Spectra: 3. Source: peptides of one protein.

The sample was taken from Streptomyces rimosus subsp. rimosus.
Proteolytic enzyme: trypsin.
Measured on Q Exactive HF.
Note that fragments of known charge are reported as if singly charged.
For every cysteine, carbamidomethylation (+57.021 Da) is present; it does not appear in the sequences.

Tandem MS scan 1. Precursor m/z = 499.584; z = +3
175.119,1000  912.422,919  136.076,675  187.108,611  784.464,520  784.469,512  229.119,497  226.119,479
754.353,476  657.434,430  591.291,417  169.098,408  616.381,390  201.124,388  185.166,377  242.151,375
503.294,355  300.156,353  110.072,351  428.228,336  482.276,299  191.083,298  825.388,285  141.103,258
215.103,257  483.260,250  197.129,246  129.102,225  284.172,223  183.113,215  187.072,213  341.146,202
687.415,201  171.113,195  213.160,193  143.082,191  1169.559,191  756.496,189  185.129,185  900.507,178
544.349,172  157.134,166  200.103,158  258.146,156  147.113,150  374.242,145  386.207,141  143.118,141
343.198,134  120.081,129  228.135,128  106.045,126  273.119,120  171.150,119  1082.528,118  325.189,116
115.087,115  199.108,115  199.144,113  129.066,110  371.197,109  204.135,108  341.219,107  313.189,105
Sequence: IDVSGLSAYYGSHK (99%)
Ions assigned: y1 at 147.113, y2 at 284.172, y4 at 428.228, y5 at 591.291, y6 at 754.353, y7 at 825.388, y8 at 912.422, y10 at 1082.528, y11 at 1169.559, b2 at 229.119, y1-18 at 129.102, a2 at 201.124, internal SGL at 258.146, imm H at 110.072, imm Y at 136.076

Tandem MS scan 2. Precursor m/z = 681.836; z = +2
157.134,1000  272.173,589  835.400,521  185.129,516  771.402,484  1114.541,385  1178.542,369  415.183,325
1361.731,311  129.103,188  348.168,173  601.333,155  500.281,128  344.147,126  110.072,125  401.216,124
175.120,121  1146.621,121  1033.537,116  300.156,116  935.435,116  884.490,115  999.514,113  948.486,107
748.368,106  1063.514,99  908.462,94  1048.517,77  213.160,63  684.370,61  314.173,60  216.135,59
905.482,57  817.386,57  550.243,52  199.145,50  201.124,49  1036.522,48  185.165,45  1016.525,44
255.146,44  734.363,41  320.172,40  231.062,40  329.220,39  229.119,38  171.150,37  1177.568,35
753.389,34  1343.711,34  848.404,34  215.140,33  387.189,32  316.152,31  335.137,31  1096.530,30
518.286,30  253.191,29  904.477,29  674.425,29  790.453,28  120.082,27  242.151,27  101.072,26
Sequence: AIDDISM[+15.9949]TVEPR (90%)
Ions assigned: y1 at 175.120, y2 at 272.173, y3 at 401.216, y4 at 500.281, y5 at 601.333, y6 at 748.368, y7 at 835.400, y8 at 948.486, y9 at 1063.514, y10 at 1178.542, b2 at 185.129, b3 at 300.156, b4 at 415.183, y2-17 at 255.146, y6-64 at 684.370, y7-64 at 771.402, y7-18 at 817.386, y8-64 at 884.490, y9-64 at 999.514, y10-64 at 1114.541, a2 at 157.134, a4 at 387.189, internal IS at 201.124, internal ID at 229.119, internal DD at 231.062, internal DIS at 316.152, internal IDD at 344.147

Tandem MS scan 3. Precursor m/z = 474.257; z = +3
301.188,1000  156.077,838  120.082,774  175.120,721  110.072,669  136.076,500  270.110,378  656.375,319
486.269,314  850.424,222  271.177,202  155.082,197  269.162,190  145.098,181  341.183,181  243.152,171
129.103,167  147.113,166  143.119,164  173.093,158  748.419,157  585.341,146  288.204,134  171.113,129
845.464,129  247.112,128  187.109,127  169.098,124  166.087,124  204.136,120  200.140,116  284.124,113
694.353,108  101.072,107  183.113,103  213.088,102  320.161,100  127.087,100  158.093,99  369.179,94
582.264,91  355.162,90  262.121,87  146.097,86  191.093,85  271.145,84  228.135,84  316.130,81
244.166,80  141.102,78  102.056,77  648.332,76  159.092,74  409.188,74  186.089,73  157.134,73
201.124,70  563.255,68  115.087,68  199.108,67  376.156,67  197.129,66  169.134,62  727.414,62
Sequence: TAFFNLAAVGQPGK (99%)
Ions assigned: y1 at 147.113, y2 at 204.136, y3 at 301.188, y5 at 486.269, y6 at 585.341, y7 at 656.375, y8 at 727.414, b2 at 173.093, b3 at 320.161, b6 at 694.353, y1-18 at 129.103, y2-17 at 187.109, b2-18 at 155.082, a2 at 145.098, internal AVG at 228.135, internal FFN at 409.188, imm Q at 101.072, imm F at 120.082

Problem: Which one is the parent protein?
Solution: Phosphate import ATP-binding protein PstB (pstB, A0ABY3Z2T0).

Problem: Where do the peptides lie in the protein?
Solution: IDVSGLSAYYGSHK (5-18), AIDDISMTVEPR (19-30), TAFFNLAAVGQPGK (217-230).

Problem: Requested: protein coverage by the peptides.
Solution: The sequence coverage is 40 of 258 residues, equal to 16%.